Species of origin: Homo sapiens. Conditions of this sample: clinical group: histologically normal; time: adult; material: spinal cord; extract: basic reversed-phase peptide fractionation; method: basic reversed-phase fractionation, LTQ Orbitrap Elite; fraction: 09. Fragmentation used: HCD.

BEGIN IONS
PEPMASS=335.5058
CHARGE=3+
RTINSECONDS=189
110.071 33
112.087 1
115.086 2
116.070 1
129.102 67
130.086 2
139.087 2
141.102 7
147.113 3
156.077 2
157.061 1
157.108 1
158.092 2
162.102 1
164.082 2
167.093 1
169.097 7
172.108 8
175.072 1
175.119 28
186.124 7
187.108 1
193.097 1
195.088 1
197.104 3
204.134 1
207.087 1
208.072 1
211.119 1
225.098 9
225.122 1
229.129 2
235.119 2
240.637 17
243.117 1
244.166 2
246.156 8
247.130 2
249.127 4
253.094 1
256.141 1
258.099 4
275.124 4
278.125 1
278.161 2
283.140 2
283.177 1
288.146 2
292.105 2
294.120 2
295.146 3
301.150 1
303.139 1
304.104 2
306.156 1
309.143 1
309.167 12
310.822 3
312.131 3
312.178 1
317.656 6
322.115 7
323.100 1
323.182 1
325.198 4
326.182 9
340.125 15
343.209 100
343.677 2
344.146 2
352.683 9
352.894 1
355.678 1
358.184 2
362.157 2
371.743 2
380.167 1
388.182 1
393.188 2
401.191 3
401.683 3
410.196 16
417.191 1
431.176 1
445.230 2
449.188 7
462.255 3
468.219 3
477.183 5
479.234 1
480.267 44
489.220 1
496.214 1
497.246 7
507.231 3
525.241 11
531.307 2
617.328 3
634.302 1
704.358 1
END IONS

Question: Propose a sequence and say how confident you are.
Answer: GKDSHHPAR
Estimated probability: 0.99

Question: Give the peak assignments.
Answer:
175.119 → y1 +R
246.156 → y2 +A
343.209 → y3 +P
172.108 → y3^2+
480.267 → y4 +H
240.637 → y4^2+
617.328 → y5 +H
309.167 → y5^2+
704.358 → y6 +S
352.683 → y6^2+
410.196 → y7^2+ +D
186.124 → b2 +GK
301.150 → b3 +D
388.182 → b4 +S
525.241 → b5 +H
157.108 → y1-H2O
158.092 → y1-NH3
229.129 → y2-NH3
325.198 → y3-H2O
326.182 → y3-NH3
462.255 → y4-H2O
343.677 → y6-H2O^2+
401.191 → y7-H2O^2+
401.683 → y7-NH3^2+
169.097 → b2-NH3
283.140 → b3-H2O
507.231 → b5-H2O
497.246 → a5
197.104 → internal SH-CO
207.087 → internal SH-H2O
225.098 → internal SH
235.119 → internal HP
247.130 → internal HH-CO
275.124 → internal HH
306.156 → internal HPA
322.115 → internal DSH-H2O
340.125 → internal DSH
344.146 → internal SHH-H2O
362.157 → internal SHH
468.219 → internal KDSH
477.183 → internal DSHH
110.071 → imm H
112.087 → imm R-NH3

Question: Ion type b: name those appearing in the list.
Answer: b2, b3, b4 and b5.